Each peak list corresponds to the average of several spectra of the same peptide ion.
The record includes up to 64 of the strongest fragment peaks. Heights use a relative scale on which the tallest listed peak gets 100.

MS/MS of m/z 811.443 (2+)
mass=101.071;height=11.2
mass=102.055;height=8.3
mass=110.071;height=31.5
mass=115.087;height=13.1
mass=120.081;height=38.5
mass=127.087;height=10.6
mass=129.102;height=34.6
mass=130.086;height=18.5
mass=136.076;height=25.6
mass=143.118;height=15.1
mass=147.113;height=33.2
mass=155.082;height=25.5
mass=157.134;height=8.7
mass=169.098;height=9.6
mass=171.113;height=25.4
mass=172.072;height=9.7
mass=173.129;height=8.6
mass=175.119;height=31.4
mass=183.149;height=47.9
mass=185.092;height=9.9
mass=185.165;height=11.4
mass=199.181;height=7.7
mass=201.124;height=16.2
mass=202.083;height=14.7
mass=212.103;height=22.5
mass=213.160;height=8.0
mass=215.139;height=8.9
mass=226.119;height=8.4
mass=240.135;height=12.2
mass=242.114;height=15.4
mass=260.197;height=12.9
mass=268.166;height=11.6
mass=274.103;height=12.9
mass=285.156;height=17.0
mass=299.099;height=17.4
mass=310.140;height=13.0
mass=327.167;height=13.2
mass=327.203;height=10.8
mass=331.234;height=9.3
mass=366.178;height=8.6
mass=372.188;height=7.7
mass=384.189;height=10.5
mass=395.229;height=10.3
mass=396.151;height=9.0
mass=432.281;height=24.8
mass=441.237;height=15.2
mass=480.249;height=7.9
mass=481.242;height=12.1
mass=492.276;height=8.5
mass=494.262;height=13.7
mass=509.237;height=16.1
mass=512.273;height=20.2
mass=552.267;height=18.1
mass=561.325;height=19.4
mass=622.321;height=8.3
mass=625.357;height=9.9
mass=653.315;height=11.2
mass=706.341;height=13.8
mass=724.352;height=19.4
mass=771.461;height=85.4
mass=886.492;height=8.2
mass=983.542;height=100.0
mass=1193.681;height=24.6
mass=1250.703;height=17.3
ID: IGNSGPLPDPIETAIK
P(correct): 99%
Alternatives: none found
PTMs: none
Intensity explained: 52%
Organism: Escherichia coli
Order not shown by the fragments: I1-G2, P6-L7, P10-I11
Fragment assignments: y9 at 983.542, y7 at 771.461, y1-H2O at 129.102, y1 at 147.113, b2 at 171.113, y4 at 432.281, y11 at 1193.681, int. PIETA at 512.273, y5 at 561.325, y1-NH3 at 130.086, int. PDPIE at 552.267, y12 at 1250.703, b3 at 285.156, b6-NH3 at 509.237, int. SGP at 242.114, int. PIET at 441.237, a2 at 143.118, int. PDP at 310.140, y2 at 260.197, int. GPL at 268.166, int. PDPIET at 653.315, int. PIETAI at 625.357, y3 at 331.234, y9^2 at 492.276, Imm-E at 102.055, b7-NH3 at 622.321, y8 at 886.492, b4 at 372.188

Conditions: Species sampled: Escherichia coli. The data were collected using HCD fragmentation.